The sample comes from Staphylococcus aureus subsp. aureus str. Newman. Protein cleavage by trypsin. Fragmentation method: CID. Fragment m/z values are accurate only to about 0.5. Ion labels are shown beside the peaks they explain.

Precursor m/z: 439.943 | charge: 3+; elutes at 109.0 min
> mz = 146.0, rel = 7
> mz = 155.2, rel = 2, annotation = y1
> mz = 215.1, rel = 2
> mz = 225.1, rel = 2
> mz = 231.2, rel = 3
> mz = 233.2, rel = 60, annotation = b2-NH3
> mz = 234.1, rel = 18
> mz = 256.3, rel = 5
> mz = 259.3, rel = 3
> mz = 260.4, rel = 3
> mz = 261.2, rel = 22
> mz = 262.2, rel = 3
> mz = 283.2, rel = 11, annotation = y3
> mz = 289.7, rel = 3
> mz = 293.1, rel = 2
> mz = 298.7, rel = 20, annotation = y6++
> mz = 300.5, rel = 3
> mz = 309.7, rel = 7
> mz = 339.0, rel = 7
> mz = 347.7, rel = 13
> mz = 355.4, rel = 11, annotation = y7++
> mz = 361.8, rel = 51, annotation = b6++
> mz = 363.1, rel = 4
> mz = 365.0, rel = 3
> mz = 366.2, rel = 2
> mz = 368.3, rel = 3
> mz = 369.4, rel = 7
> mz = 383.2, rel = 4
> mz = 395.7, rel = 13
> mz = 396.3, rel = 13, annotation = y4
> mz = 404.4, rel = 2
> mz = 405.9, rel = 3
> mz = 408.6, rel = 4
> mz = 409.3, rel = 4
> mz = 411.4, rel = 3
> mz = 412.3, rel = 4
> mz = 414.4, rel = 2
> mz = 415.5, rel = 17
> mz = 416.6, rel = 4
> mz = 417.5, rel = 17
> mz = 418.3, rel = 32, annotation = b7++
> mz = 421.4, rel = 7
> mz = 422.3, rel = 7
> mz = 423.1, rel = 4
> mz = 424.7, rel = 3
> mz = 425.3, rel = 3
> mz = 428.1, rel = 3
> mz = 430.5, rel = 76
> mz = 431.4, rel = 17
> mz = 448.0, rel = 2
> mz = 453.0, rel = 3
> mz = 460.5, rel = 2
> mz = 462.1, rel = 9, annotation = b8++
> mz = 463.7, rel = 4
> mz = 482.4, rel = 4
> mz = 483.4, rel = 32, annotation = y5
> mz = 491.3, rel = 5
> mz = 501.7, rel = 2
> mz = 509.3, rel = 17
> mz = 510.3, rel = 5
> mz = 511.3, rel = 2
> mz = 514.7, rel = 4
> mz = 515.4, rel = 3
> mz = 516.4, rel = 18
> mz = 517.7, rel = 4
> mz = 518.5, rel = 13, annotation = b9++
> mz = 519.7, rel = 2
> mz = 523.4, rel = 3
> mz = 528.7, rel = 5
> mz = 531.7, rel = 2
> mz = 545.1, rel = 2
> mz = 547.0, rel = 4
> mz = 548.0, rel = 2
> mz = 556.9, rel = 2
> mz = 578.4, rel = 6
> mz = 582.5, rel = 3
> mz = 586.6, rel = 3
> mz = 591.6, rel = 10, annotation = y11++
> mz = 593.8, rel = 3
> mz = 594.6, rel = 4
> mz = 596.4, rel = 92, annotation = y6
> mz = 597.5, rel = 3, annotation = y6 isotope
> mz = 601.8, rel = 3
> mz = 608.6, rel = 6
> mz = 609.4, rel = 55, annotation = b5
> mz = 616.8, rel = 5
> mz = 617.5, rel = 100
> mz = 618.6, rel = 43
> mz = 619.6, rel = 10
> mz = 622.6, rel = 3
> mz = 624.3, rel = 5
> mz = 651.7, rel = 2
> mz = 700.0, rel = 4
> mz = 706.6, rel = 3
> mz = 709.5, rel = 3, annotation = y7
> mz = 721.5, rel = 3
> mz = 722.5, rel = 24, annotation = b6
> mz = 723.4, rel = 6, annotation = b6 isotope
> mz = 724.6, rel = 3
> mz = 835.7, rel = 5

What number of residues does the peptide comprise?
Peptide length = 12 residues.

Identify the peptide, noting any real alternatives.
K(+8)LPDFILSLGAK(+8) (prob. 99%)

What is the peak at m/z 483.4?
The identity of the m/z 483.4 peak is y5: the last 5 residues (SLGAK), charge 1+.

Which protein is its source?
Oxidoreductase family protein (NWMN_0321, A0A0H3K658), residues 278 to 289.

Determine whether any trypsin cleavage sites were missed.
None were missed.

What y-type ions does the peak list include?
y1, y3, y4, y5, y6, y7 and y11.